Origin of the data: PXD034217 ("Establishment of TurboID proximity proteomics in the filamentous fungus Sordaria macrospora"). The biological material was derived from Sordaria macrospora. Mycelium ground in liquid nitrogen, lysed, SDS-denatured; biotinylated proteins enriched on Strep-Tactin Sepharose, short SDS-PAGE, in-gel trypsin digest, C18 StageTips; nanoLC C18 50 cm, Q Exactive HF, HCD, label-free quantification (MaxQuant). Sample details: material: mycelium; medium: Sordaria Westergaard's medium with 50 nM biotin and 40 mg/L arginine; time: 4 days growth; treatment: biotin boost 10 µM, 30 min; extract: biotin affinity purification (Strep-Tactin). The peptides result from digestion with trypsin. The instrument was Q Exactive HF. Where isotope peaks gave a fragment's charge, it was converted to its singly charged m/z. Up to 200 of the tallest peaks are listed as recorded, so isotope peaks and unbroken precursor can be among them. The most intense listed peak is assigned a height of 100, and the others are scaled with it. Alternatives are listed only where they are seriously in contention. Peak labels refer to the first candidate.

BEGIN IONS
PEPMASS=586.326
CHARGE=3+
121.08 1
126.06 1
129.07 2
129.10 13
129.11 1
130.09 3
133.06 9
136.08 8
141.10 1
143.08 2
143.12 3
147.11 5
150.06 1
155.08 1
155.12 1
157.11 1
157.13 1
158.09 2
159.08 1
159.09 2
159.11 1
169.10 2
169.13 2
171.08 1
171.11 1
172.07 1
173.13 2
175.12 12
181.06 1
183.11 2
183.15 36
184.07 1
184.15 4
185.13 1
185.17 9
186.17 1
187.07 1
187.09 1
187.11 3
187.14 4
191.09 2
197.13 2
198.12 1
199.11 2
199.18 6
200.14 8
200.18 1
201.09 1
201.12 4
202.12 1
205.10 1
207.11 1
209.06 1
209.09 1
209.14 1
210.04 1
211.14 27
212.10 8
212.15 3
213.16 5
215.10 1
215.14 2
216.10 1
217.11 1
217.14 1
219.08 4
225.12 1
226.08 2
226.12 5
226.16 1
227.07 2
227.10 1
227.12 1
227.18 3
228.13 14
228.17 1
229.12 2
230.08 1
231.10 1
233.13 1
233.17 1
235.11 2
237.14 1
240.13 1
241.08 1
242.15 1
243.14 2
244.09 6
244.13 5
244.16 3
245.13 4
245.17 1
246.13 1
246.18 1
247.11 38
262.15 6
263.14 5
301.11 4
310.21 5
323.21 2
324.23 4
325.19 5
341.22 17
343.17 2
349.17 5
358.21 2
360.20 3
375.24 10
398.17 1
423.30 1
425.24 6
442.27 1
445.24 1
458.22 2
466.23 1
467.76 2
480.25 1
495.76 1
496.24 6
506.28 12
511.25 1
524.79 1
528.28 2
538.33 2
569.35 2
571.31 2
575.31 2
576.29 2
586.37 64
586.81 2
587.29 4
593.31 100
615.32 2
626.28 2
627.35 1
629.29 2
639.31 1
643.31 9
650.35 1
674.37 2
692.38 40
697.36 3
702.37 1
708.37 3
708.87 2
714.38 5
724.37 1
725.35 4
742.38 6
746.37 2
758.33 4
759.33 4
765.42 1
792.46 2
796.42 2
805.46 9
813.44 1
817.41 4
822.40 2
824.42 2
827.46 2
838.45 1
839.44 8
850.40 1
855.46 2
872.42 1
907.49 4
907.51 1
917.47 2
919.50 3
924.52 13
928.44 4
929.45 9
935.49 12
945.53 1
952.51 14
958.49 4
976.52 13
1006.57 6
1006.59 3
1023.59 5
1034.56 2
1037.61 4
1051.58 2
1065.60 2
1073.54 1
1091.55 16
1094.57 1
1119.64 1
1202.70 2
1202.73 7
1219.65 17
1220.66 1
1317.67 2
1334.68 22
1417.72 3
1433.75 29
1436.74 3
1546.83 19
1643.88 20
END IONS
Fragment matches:
R immonium	129.11
y1-H2O+	157.11
y1-NH3+	158.09
int(VS-CO)	159.11
int(VS-H2O)	169.10
int(GN)	172.07
int(IS-CO)	173.13
y1+	175.12
int(IS-H2O)	183.11
a2+	183.15
a2+ iso1	184.15
int(IV-CO)	185.17
int(IV-CO) iso1	186.17
int(VS)	187.11
int(SM-CO)	191.09
int(NL-CO)	200.14
int(IS)	201.12
int(IS) iso1	202.12
b2+	211.14
b2+ iso1	212.15
int(IV)	213.16
int(VD)	215.10
int(SM)	219.08
int(NL)	228.13
int(DK)	244.13
y2-NH3+	245.13
y2-NH3+ iso1	246.13
y2+	262.15
int(PIV)	310.21
b3+	324.23
y3+	375.24
b4+	423.30
int(PIVD)	425.24
int(VDKD)	458.22
b9-H2O++	467.76
y9-NH3++	480.25
y4+	506.28
b10-NH3++	524.79
b5+	538.33
y5+	593.31
y6-H2O+	674.37
y6+	692.38
y13-H2O++	708.37
y13-H2O++ iso1	708.87
y7+	805.46
y15-H2O++	813.44
y8+	919.50
a9+	924.52
b9-NH3+	935.49
b9+	952.51
y9+	976.52
a10+	1037.61
b10+	1065.60
y10-H2O+	1073.54
y10+	1091.55
y11+	1219.65
y11+ iso1	1220.66
y12+	1334.68
y13+	1433.75
y14+	1546.83
y15+	1643.88
Best match: LPIVDKDGNLVSMISR (very strong, 99%)
Modified residues: none
Elemental formula: C76H133N21O24S
Share of listed intensity explained: 56%
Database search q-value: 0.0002
Order not shown by the fragments: none